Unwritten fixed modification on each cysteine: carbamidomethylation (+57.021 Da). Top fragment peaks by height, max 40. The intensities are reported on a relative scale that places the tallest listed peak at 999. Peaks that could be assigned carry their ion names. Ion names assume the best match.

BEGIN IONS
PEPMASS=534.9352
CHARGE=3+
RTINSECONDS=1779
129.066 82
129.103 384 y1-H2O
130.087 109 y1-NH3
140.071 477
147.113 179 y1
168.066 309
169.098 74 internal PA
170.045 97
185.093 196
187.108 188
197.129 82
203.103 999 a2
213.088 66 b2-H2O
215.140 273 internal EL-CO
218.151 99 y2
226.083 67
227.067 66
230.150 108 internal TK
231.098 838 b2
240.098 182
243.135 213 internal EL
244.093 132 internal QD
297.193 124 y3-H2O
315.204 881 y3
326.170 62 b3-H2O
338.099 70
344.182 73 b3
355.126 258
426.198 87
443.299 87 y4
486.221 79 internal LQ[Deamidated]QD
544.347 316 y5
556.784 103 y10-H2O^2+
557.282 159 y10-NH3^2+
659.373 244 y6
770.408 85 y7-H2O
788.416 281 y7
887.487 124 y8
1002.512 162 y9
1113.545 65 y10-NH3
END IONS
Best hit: TELQ[Deamidated]QDVEDTKPAK 0.50; or TELQQ[Deamidated]DVEDTKPAK 0.50
Localization is not certain.
Protein match: GRAM domain-containing protein 2B (GRAMD2B, Q96HH9)
Position in protein: 2-15
Organism: Homo sapiens
Precursor neutral mass: 1601.784 Da

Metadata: The sample under study is from Homo sapiens. Proteins were proteolysed with trypsin. Fragmentation was done with HCD.